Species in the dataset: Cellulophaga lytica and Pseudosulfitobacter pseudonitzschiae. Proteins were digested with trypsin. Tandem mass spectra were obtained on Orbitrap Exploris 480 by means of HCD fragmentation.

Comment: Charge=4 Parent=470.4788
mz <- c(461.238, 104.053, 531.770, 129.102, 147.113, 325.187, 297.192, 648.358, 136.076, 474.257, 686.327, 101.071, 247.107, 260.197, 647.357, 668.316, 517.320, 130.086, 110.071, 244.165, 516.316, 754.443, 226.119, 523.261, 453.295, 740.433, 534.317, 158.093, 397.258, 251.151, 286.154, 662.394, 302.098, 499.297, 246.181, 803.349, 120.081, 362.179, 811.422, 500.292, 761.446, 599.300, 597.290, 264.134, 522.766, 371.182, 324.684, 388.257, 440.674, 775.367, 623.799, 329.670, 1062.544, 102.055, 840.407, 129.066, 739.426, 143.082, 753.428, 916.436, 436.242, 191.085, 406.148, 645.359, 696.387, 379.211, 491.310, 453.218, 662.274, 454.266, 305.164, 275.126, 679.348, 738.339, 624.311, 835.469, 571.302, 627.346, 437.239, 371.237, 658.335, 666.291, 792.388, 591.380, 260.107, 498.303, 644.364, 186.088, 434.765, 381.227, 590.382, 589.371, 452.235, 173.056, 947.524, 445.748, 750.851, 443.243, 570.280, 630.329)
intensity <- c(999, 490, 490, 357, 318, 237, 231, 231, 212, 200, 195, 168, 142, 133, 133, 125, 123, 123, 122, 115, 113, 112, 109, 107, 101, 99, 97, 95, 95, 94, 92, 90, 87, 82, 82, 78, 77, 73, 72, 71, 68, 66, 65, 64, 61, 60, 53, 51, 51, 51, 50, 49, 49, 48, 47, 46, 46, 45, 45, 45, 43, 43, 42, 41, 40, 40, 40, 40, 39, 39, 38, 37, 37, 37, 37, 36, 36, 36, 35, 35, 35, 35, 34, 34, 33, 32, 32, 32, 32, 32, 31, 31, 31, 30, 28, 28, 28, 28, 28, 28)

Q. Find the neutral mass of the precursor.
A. 1877.886 Da; that is (m/z − 1.00728) times 4.

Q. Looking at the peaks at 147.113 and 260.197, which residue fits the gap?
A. The match is leucine or isoleucine (L/I): gap 113.084, residue mass 113.084.

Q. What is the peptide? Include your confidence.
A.
#1 GALHGYSMN[Deamidated]GEVQHHIK: 99%

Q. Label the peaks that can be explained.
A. imm M = 104.053; y9^2+ = 531.770; y1-18 = 129.102; y1 = 147.113; imm Y = 136.076; y8^2+ = 474.257; b7 = 686.327; a2 = 101.071; y2 = 260.197; b7-18 = 668.316; y1-17 = 130.086; imm H = 110.071; y9-17^2+ = 523.261; y4 = 534.317; y3 = 397.258; internal-N[Deamidated]GE = 302.098; y6 = 761.446; b6 = 599.300; y10^2+ = 597.290; y9-18^2+ = 522.766; y9 = 1062.544; imm E = 102.055; b2 = 129.066; b4 = 379.211; a6 = 571.302; y7-17^2+ = 437.239; a7 = 658.335; y6^2+ = 381.227; y7^2+ = 445.748; y13^2+ = 750.851

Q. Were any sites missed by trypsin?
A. None.